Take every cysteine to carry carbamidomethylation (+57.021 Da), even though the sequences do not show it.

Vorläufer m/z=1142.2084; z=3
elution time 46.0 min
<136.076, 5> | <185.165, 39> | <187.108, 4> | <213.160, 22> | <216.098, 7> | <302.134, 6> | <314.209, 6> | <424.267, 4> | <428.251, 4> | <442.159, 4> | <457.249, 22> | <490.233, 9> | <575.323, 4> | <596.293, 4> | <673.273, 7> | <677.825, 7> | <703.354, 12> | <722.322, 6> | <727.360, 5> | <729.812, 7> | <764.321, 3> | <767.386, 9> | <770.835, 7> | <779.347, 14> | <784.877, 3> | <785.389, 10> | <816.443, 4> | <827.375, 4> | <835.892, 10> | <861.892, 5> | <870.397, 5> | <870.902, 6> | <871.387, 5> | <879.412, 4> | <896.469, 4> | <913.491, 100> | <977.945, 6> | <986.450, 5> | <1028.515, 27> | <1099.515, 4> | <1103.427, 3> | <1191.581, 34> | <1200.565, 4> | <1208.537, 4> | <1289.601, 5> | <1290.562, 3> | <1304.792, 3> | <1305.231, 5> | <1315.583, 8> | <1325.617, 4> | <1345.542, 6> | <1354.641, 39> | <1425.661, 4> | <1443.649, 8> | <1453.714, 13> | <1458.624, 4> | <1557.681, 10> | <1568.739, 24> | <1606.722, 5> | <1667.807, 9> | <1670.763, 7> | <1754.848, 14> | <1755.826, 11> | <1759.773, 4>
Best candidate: VITNFNSAHDTDQNLSVDVYYDPLGRPMDK
Assignment confidence: 0.99
Not ruled out: none in contention
PTMs: none
Theoretical neutral mass: 3423.6041 Da
Neutral mass: 3423.603 Da
Order not shown by the fragments: V1-I2, N6-A8, H9-D10, G25-R26, P27-K30
Fragment annotation: 136.076 Imm-Y, 185.165 a2, 187.108 SV internal, 213.160 b2, 216.098 TN internal, 302.134 SVD internal, 314.209 b3, 424.267 PLGR internal, 428.251 b4, 442.159 YYD internal, 457.249 y8++, 490.233 y4, 575.323 b5, 596.293 y10++, 677.825 y11++, 703.354 y6, 722.322 b13++, 727.360 y12++, 770.835 b14-NH3++, 779.347 b14++, 784.877 y13++, 816.443 y7, 827.375 b15-NH3++, 835.892 b15++, 870.397 b16-H2O++, 870.902 b16-NH3++, 879.412 b16++, 896.469 y8-NH3, 913.491 y8, 977.945 b18-NH3++, 986.450 b18++, 1028.515 y9, 1099.515 b10, 1191.581 y10, 1200.565 b11, 1289.601 y22++, 1315.583 b12, 1354.641 y11, 1425.661 y25++, 1443.649 b13, 1453.714 y12, 1557.681 b14, 1568.739 y13, 1606.722 y28++, 1667.807 y14, 1670.763 b15, 1754.848 y15

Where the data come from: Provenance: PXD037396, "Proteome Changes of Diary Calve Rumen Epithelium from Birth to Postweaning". The sample analysed here came from Bos taurus. Experimental condition: strain: Holstein; material: rumen epithelium. For digestion, trypsin was used. The fragmentation method was HCD, and the measurements were made on Q Exactive HF.